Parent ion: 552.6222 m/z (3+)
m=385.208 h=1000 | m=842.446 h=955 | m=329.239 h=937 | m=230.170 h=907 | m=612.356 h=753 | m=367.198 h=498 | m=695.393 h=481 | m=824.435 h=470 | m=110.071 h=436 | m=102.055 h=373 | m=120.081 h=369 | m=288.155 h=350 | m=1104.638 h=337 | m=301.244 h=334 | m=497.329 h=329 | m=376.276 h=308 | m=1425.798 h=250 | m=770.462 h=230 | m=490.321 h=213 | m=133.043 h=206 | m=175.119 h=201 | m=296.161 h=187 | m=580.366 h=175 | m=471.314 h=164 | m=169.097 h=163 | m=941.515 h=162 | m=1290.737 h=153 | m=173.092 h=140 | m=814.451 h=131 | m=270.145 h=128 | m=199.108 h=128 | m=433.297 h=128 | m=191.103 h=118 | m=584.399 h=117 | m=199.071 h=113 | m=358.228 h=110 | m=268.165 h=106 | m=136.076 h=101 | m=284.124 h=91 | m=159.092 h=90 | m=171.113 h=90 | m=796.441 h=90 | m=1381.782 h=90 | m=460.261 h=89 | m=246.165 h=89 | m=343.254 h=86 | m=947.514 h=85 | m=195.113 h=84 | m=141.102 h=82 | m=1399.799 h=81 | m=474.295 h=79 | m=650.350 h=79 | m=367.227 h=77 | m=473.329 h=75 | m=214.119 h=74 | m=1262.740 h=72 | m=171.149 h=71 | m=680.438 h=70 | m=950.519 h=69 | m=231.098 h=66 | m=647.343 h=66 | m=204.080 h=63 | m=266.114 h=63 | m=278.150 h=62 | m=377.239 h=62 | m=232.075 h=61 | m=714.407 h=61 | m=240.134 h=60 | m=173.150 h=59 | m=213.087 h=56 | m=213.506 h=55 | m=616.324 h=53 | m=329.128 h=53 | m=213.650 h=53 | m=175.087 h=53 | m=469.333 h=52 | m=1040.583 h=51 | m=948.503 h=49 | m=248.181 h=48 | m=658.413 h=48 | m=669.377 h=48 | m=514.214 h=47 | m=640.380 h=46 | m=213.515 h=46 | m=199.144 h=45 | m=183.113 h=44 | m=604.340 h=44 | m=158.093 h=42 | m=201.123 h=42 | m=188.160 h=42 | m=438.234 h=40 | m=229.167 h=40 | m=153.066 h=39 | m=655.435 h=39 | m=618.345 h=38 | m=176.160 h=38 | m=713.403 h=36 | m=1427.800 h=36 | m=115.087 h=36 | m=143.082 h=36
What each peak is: 191.103 y2 +TA, 288.155 y3 +P, 385.208 y4 +P, 329.239 b1 +[TMT6plex]-V, 497.329 b3 +PA, 612.356 b4 +D, 713.403 b5 +T, 842.446 b6 +E, 941.515 b7 +V, 1040.583 b8 +V, 173.092 y2-H2O, 270.145 y3-H2O, 367.198 y4-H2O, 438.234 y5-H2O, 695.393 b5-H2O, 824.435 b6-H2O, 301.244 a1, 469.333 a3, 814.451 a6, 141.102 int. PA-CO, 169.097 int. PA, 171.113 int. PT-CO, 171.149 int. VV-CO, 195.113 int. PP, 199.108 int. PT, 199.144 int. VV, 204.080 int. C[Carbamidomethyl]A-CO, 213.087 int. TE-H2O, 231.098 int. TE, 232.075 int. C[Carbamidomethyl]A, 278.150 int. PPT-H2O, 284.124 int. PAD, 296.161 int. PPT, 329.128 int. C[Carbamidomethyl]AP, 514.214 int. PADTE, 102.055 E immonium, 133.043 C(cam) immonium, 230.170 whole tag
Call: [TMT6plex]-VPADTEVVC[Carbamidomethyl]APPTA
Estimated probability: 99%
Modified residues: a TMT 6/10/11-plex tag on the N-terminus and carbamidomethylation on C9; Formula: C69[13C]4H119N16[15N]O24S; Calculated mass: 1654.8439 Da; Mass error: +0.5 ppm; Share of listed intensity explained: 61%; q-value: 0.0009; Protein match: Triosephosphate isomerase (TPI1, P60174); Protein positions: 34-47; Organism: Homo sapiens; Measured neutral mass: 1654.845 Da

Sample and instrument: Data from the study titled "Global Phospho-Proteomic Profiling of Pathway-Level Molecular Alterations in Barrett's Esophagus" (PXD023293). Organism(s): Homo sapiens. Recorded for this sample: material: esophageal biopsy; multiplexed: Barrett's esophagus, paired adjacent normal and non-Barrett's control biopsies. For digestion, trypsin was used. These spectra were measured on Q Exactive HF-X. Processing: isotope clusters collapsed and converted to charge 1; other peaks left as measured.